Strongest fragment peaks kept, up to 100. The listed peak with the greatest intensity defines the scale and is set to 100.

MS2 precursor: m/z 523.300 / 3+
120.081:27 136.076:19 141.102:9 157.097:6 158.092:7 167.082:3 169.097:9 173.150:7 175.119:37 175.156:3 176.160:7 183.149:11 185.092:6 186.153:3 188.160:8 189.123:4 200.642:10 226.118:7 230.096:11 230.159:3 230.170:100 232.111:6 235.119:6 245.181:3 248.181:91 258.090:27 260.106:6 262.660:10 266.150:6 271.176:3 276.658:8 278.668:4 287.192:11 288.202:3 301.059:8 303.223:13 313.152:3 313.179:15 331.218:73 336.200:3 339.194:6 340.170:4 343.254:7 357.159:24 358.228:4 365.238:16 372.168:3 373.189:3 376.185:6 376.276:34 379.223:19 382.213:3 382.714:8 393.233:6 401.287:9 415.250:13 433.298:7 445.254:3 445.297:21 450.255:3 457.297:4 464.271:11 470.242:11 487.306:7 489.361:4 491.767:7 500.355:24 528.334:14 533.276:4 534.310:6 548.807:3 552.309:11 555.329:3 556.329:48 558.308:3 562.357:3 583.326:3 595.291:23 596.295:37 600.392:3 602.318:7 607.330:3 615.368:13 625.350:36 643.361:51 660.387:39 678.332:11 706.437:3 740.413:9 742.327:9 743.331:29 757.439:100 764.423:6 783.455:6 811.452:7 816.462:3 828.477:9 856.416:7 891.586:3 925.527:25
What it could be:
- [TMT6plex]-TPQSPAPC[Carbamidomethyl]VLLR | almost certain
Elemental formula: C66[13C]4H119N18[15N]O19S | Matched intensity: 50% | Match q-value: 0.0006 | From protein: FH1/FH2 domain-containing protein 1 (FHOD1, Q9Y613) | Protein's organism: Homo sapiens
Peak annotations:
m/z 158.092: y1-17
m/z 175.119: y1
m/z 230.170: whole tag
m/z 266.150: int PAP
m/z 271.176: y2-17
m/z 288.202: y2
m/z 303.223: a1
m/z 313.152: int PQS
m/z 331.218: b1
m/z 357.159: int PC[Carbamidomethyl]V
m/z 373.189: int C[Carbamidomethyl]VL
m/z 379.223: y6^2
m/z 401.287: y3
m/z 470.242: int PC[Carbamidomethyl]VL
m/z 500.355: y4
m/z 528.334: a3
m/z 556.329: b3
m/z 583.326: int PC[Carbamidomethyl]VLL
m/z 615.368: a4
m/z 625.350: b4-18
m/z 643.361: b4
m/z 660.387: y5
m/z 740.413: b5
m/z 757.439: y6
m/z 783.455: a6
m/z 811.452: b6
m/z 828.477: y7
m/z 925.527: y8

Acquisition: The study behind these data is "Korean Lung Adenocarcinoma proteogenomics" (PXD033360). Sample origin: Homo sapiens. Sample conditions: material: lung tissue; clinical group: never-smoker lung adenocarcinoma without EGFR or ALK alteration; extract: tryptic peptides, high-pH reversed-phase fraction, global proteome; fraction: 23. Protease used: trypsin. Fragmentation was carried out by HCD, with Q Exactive as the instrument.